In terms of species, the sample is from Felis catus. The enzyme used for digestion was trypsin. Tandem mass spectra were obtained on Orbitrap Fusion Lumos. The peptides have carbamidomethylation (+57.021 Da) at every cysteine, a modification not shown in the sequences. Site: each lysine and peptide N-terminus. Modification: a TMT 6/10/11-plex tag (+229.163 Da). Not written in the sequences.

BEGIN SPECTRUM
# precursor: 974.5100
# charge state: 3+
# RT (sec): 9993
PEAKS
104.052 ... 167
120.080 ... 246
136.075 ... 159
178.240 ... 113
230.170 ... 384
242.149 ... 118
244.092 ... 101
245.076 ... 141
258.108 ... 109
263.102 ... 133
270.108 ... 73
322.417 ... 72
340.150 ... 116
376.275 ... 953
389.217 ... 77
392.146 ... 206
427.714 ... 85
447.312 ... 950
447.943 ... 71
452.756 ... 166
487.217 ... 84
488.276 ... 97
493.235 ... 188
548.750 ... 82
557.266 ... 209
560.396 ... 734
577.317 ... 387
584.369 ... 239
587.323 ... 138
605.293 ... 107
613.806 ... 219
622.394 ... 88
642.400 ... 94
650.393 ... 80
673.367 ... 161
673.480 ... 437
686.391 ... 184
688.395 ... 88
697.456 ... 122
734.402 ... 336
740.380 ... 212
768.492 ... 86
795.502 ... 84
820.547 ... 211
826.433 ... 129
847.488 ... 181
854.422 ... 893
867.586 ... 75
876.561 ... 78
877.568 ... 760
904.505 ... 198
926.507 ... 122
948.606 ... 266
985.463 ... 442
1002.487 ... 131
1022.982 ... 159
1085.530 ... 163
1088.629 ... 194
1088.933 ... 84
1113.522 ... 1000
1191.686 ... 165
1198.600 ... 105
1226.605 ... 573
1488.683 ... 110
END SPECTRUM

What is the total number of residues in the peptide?
21 residues.

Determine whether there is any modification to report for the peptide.
No modifications to list.

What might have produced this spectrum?
AFEYNMQIFDELDQAGFLLAK (0.99)

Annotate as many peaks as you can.
104.052: Imm-M, 120.080: Imm-F, 136.075: Imm-Y, 230.170: cleaved tag, 242.149: QI internal, 244.092: DQ internal, 245.076: DE internal, 263.102: FD internal, 376.275: y1, 389.217: QIF internal, 392.146: FDE internal, 447.312: y2, 560.396: y3, 577.317: b3, 673.480: y4, 740.380: b4, 820.547: y5, 826.433: a5, 854.422: b5, 877.568: y6, 948.606: y7, 985.463: b6, 1085.530: a7, 1113.522: b7, 1191.686: y9, 1226.605: b8

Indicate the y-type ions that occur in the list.
y1, y2, y3, y4, y5, y6, y7 and y9.

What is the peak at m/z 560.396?
The identity of the m/z 560.396 peak is y3: the last 3 residues (LAK), charge 1+.

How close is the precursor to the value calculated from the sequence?
Compared with the calculated m/z (974.5102), the error amounts to -0.2 ppm.

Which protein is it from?
heme oxygenase (biliverdin-producing) (HMOX2, A0ABI7WGS2), residues 226 to 246.